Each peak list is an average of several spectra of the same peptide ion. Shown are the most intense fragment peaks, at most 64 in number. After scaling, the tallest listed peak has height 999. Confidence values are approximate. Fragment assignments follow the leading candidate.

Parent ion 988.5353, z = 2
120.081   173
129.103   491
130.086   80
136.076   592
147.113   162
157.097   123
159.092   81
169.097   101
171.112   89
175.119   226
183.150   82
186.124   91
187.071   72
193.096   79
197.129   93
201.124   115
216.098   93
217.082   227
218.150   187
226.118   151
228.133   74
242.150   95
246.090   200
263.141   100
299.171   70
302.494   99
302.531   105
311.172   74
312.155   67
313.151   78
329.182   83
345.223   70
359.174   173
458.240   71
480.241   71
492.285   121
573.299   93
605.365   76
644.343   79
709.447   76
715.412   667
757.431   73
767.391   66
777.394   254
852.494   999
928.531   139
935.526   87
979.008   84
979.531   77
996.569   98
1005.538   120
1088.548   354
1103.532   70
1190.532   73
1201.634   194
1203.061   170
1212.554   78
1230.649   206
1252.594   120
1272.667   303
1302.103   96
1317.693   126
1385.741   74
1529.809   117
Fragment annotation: y7 715.412 | imm(Y) 136.076 | y10 1088.548 | y12 1272.667 | y1 175.119 | y11 1201.634 | y9 928.531 | y15 1529.809 | b6-H2O 573.299 | b2 171.112 | internal-GSLA 329.182 | prec-H2O 2+ 979.531 | y13 1385.741 | internal-NVP 311.172 | b8-H2O 757.431 | internal-LAIC(+57.02) 458.240
Peptide: LGYLGSLAIC(+57.02)NVPGSSLVR 0.99
Elemental formula: C87H146N24O26S
Theoretical neutral mass: 1975.0561 Da
Bond coverage: 9 of 18

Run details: Taxon: Escherichia coli. Fragmentation = HCD.